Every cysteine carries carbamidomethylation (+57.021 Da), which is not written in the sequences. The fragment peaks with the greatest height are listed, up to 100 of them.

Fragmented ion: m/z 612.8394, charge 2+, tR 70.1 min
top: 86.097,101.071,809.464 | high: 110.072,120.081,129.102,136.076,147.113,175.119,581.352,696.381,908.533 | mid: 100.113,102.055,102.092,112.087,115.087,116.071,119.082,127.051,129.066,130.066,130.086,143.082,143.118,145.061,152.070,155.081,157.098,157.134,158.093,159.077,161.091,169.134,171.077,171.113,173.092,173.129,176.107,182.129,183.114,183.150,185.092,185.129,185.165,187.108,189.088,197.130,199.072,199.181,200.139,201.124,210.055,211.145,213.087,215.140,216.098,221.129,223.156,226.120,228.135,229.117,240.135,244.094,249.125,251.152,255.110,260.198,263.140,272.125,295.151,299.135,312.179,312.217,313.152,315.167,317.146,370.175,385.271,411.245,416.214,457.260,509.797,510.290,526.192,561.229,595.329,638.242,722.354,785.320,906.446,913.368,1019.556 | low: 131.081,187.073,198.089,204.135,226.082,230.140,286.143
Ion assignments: 86.097 (immonium L/I), 101.071 (immonium Q), 110.072 (immonium H), 112.087 (immonium R-NH3), 158.093 (y1-NH3), 161.091 (a2), 171.077 (b2-H2O), 175.119 (y1), 189.088 (b2), 286.143 (internal IDG), 295.151 (y2-NH3), 299.135 (b3-H2O), 312.179 (y2), 315.167 (internal SQV), 317.146 (b3), 411.245 (y3), 416.214 (b4), 509.797 (y9-H2O++), 510.290 (y9-NH3++), 581.352 (y5), 696.381 (y6), 809.464 (y7), 908.533 (y8), 1019.556 (y9-NH3)
Possible sequences:
* TSQVIDGLVHR	confident
Modified residues: none | Formula: C52H89N17O17 | Monoisotopic mass: 1223.6622 Da | Precursor error: +1.6 ppm | From protein: Innexin-2 (inx-2, Q9U3K5) | Species: Caenorhabditis elegans | Precursor neutral mass: 1223.664 Da | Order taken from the database: T1-S2, G7-L8

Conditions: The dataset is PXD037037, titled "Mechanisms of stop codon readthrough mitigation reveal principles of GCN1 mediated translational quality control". Organisms in this study: Caenorhabditis elegans and Homo sapiens. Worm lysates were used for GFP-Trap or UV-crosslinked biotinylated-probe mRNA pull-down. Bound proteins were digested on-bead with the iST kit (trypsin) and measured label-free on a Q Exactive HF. Proteins were proteolysed with trypsin. Fragmentation was carried out by HCD, with Q Exactive HF as the instrument.